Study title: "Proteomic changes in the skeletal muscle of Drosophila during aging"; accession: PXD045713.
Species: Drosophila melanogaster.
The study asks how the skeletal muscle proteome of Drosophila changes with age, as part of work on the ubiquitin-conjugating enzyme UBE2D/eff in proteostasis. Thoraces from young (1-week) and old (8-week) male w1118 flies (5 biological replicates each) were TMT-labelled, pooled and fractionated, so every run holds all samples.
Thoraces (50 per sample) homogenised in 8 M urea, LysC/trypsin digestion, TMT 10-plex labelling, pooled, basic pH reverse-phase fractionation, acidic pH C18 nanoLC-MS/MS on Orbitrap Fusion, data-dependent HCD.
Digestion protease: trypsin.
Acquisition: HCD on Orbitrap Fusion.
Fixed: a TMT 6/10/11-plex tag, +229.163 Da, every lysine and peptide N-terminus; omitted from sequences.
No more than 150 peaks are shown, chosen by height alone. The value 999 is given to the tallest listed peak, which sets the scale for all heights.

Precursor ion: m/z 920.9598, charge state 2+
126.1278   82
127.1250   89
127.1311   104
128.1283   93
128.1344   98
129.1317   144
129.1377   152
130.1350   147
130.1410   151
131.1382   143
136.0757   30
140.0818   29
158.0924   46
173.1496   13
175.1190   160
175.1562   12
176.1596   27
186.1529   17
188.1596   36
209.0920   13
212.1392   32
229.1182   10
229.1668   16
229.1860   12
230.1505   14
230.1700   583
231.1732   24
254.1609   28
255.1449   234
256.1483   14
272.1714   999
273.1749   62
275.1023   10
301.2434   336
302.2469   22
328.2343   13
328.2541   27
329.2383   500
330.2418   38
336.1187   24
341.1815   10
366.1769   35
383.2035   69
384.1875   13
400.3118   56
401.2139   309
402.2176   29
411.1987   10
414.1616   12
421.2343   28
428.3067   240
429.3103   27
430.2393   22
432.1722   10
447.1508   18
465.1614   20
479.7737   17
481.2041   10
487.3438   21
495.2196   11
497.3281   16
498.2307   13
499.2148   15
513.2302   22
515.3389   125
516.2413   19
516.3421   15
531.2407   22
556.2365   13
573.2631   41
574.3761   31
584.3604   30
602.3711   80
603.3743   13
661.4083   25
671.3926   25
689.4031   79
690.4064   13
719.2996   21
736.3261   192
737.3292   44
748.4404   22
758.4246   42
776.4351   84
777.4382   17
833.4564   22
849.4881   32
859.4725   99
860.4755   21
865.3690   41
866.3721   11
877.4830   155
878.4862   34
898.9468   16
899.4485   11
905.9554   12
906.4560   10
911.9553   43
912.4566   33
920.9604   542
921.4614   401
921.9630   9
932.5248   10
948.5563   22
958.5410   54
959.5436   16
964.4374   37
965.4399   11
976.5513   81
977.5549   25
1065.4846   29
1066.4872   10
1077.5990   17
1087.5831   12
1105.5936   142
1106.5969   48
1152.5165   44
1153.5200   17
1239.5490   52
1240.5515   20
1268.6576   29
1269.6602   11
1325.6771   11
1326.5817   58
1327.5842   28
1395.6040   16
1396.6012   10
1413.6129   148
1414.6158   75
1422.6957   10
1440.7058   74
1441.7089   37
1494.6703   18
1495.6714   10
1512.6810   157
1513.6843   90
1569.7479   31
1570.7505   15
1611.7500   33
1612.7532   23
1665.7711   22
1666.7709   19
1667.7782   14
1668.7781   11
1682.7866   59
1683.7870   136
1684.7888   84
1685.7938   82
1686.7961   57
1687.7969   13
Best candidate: VVSSSSTVEYGDEPR
Estimated confidence: 0.99
Matched intensity: 89%
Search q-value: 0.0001
Stretches of unproven order: none
Explained peaks: reporter ion at 126.1278 | reporter ion at 127.1250 | reporter ion at 127.1311 | reporter ion at 128.1283 | reporter ion at 128.1344 | reporter ion at 129.1317 | reporter ion at 129.1377 | reporter ion at 130.1350 | reporter ion at 130.1410 | reporter ion at 131.1382 | immonium Y at 136.0757 | y1-NH3 at 158.0924 | y1 at 175.1190 | internal-VE at 229.1182 | whole tag at 230.1700 | whole tag isotope at 231.1732 | y2-H2O at 254.1609 | y2-NH3 at 255.1449 | y2-NH3 isotope at 256.1483 | y2 at 272.1714 | y2 isotope at 273.1749 | a1 at 301.2434 | a1 isotope at 302.2469 | b1 at 329.2383 | b1 isotope at 330.2418 | internal-YGD at 336.1187 | y3-H2O at 383.2035 | y3-NH3 at 384.1875 | a2 at 400.3118 | y3 at 401.2139 | y3 isotope at 402.2176 | b2 at 428.3067 | b2 isotope at 429.3103 | internal-EYGD at 465.1614 | a3 at 487.3438 | b3-H2O at 497.3281 | y4-H2O at 498.2307 | y4-NH3 at 499.2148 | b3 at 515.3389 | y4 at 516.2413 | b3 isotope at 516.3421 | y5-NH3 at 556.2365 | y5 at 573.2631 | a4 at 574.3761 | b4-H2O at 584.3604 | b4 at 602.3711 | b4 isotope at 603.3743 | a5 at 661.4083 | b5-H2O at 671.3926 | b5 at 689.4031 | b5 isotope at 690.4064 | y6-NH3 at 719.2996 | y6 at 736.3261 | y6 isotope at 737.3292 | a6 at 748.4404 | b6-H2O at 758.4246 | b6 at 776.4351 | b6 isotope at 777.4382 | a7 at 849.4881 | b7-H2O at 859.4725 | b7-H2O isotope at 860.4755 | y7 at 865.3690 | y7 isotope at 866.3721 | b7 at 877.4830 | b7 isotope at 878.4862 | p-H2O(2+) at 911.9553 | p-H2O(2+) isotope at 912.4566 | p(2+) at 920.9604 | p(2+) isotope at 921.4614 | p(2+) 2nd isotope at 921.9630 | a8 at 948.5563 | b8-H2O at 958.5410 | b8-H2O isotope at 959.5436 | y8 at 964.4374 | y8 isotope at 965.4399 | b8 at 976.5513 | b8 isotope at 977.5549 | y9 at 1065.4846 | y9 isotope at 1066.4872 | a9 at 1077.5990 | b9-H2O at 1087.5831 | b9 at 1105.5936 | b9 isotope at 1106.5969 | y10 at 1152.5165 | y10 isotope at 1153.5200 | y11 at 1239.5490 | y11 isotope at 1240.5515 | b10 at 1268.6576 | b10 isotope at 1269.6602 | b11 at 1325.6771 | y12 at 1326.5817 | y12 isotope at 1327.5842 | y13-H2O at 1395.6040 | y13-H2O isotope at 1396.6012 | y13 at 1413.6129 | y13 isotope at 1414.6158 | b12-H2O at 1422.6957 | b12 at 1440.7058 | b12 isotope at 1441.7089 | y14-H2O at 1494.6703 | y14-H2O isotope at 1495.6714 | y14 at 1512.6810 | y14 isotope at 1513.6843 | b13 at 1569.7479 | b13 isotope at 1570.7505